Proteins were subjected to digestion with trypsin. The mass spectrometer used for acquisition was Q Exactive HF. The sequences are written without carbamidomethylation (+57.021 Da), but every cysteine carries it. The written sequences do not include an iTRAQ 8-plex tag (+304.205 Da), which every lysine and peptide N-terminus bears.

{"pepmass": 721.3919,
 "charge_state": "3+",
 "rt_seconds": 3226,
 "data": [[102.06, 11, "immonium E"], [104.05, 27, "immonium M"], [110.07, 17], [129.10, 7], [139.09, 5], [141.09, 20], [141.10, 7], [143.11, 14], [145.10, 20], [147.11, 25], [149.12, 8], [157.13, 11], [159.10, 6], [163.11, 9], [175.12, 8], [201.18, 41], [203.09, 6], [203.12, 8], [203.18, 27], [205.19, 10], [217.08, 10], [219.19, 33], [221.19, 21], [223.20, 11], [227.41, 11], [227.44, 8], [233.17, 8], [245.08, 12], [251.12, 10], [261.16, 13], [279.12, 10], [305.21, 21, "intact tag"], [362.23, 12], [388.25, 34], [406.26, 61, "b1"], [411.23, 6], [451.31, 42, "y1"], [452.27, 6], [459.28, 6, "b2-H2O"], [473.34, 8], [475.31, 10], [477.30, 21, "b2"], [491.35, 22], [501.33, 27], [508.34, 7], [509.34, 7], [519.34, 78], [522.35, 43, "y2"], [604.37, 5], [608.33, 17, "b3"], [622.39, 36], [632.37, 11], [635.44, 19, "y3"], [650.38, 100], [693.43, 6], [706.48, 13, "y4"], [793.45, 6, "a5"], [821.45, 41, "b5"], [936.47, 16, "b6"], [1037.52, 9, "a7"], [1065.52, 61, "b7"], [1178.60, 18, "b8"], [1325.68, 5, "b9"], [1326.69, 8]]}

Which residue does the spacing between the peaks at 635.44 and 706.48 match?
The difference is 71.04, which corresponds to alanine (A), residue mass 71.04.

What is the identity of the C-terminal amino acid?
K, lysine.

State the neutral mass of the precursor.
2161.154 Da, found by subtracting 1.00728 from the m/z and multiplying the difference by 3.

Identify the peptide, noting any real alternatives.
TAMNVN(deam)EIFMAIAK - confident, 99%

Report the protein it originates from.
small monomeric GTPase (RAB5C, A0A452EEF1), residues 167 to 180.

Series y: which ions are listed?
y1, y2, y3 and y4.

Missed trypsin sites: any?
None were missed.